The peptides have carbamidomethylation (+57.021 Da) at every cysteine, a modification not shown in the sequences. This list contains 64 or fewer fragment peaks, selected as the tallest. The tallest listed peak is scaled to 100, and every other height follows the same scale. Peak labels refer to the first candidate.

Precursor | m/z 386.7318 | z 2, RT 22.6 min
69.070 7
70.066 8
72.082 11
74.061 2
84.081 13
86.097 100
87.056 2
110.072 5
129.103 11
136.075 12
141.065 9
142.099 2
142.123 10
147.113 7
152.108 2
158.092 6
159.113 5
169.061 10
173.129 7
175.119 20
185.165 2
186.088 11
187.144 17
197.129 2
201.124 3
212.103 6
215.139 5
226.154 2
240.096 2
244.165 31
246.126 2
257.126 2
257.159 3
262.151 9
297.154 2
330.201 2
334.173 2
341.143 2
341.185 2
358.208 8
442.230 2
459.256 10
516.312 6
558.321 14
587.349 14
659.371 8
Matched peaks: y1 +K at 147.113, y2 +P at 244.165, y3 +N at 358.208, y4 +T at 459.256, y5 +V at 558.321, y6 +T at 659.371, b2 +IT at 215.139, y1-H2O at 129.103, y2-H2O at 226.154, y3-NH3 at 341.185, y4-NH3 at 442.230, b2-H2O at 197.129, a2 at 187.144, internal TV-CO at 173.129, internal TV at 201.124, internal NP at 212.103, P immonium at 70.066, V immonium at 72.082, T immonium at 74.061, K-NH3 immonium at 84.081, L/I immonium at 86.097, N immonium at 87.056
Candidates, best first:
- ITVTNPK (0.99)
Modified residues: none; Chemical formula: C34H61N9O11; Calculated monoisotopic mass: 771.4491 Da; Mass error: -0.0 ppm; Intensity explained: 65%; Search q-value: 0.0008; Order taken from the database: none

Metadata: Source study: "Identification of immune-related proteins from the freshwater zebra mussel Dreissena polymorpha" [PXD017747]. This sample is of Dreissena polymorpha origin. The protease used was trypsin. Instrument of acquisition: Q Exactive HF.